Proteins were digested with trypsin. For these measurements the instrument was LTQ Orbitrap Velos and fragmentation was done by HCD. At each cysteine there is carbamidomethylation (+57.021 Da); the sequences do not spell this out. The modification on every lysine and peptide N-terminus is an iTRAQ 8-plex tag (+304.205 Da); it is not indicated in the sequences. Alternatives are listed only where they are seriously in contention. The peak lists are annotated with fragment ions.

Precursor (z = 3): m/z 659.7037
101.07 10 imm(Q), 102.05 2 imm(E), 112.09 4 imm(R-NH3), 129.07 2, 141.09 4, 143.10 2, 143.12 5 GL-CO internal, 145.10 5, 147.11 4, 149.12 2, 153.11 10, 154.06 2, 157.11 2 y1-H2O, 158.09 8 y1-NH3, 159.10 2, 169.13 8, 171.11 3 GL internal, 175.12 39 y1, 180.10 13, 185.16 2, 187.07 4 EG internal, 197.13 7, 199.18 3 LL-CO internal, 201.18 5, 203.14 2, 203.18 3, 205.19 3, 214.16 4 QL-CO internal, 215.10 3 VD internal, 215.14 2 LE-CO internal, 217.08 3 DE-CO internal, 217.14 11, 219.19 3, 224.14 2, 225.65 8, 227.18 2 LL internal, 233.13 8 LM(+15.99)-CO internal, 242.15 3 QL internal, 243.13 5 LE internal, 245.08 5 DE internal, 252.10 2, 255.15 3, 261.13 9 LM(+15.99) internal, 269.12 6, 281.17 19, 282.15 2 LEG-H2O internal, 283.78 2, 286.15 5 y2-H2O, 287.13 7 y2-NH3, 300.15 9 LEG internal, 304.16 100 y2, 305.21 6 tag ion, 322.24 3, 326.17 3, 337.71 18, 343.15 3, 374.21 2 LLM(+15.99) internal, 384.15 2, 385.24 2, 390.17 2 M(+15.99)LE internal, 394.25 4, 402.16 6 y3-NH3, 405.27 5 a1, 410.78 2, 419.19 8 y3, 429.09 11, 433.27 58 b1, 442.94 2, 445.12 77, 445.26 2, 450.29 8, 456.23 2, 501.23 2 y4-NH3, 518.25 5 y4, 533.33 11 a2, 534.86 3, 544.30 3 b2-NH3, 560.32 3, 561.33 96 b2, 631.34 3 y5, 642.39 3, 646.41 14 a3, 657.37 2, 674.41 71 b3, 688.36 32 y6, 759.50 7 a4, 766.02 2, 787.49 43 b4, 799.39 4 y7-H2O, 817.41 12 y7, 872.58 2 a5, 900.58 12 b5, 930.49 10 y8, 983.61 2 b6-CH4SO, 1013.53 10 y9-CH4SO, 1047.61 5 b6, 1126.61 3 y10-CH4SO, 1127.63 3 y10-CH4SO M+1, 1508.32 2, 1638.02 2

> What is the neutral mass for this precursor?
By the relation M = (m/z − 1.00728) × 3, M is 1976.089 Da.

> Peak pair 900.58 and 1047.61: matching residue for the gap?
Difference 147.03, in line with methionine (M) with oxidation (residue mass 147.04).

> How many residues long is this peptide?
Number of residues: 14.

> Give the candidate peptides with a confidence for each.
QQLLLM(+15.99)LEGLVDER
Certainty: very high, 99%

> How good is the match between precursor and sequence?
From the calculated m/z, 659.7046, an error of -1.3 ppm follows.

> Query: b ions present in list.
b1, b2, b3, b4, b5 and b6.